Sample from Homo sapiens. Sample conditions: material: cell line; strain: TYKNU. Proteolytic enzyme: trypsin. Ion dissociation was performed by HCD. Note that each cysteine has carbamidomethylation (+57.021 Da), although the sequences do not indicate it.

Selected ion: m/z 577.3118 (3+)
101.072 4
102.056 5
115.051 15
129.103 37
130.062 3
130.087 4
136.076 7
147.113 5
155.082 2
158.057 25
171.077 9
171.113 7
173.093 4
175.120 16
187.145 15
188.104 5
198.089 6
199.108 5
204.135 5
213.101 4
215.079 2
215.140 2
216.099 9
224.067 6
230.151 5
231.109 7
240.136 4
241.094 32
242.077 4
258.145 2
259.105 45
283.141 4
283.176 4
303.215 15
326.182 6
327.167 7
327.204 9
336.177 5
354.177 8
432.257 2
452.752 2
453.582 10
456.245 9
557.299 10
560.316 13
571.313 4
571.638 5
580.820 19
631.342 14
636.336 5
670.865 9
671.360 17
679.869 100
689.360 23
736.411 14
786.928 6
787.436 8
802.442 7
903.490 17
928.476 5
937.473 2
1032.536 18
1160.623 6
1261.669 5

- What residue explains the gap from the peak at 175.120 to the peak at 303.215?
  Gap of 128.095 observed, consistent with residue mass 128.095 for lysine (K).

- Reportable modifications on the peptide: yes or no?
  Yes. The peptide carries the following: carbamylation on the N-terminus.

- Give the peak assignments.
  175.120 [y1], 303.215 [y2], 432.257 [y3], 560.316 [y4], 689.360 [y5], 802.442 [y6], 903.490 [y7], 1032.536 [y8], 1160.623 [y9], 580.820 [y9++], 1261.669 [y10], 631.342 [y10++], 679.869 [y11++], 453.582 [y11+++], 736.411 [y12++], 786.928 [y13++], 158.057 [b1], 259.105 [b2], 928.476 [b8], 336.177 [y5-H2O++], 670.865 [y11-H2O++], 241.094 [b2-H2O], 242.077 [b2-NH3], 354.177 [b3-H2O], 130.062 [a1], 231.109 [a2], 571.638 [prec-NH3+++], 171.113 [int(PT-CO)], 187.145 [int(TL-CO)], 199.108 [int(PT)], 215.140 [int(TL)], 230.151 [int(TK)], 240.136 [int(KE-H2O)], 258.145 [int(KE)], 327.204 [int(PTK)], 456.245 [int(PTKE)], 101.072 [immonium Q], 102.056 [immonium E], 787.436 [y13++ iso1]

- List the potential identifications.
  * [Carbamyl]-NTLPTKETIEQEKR (99%)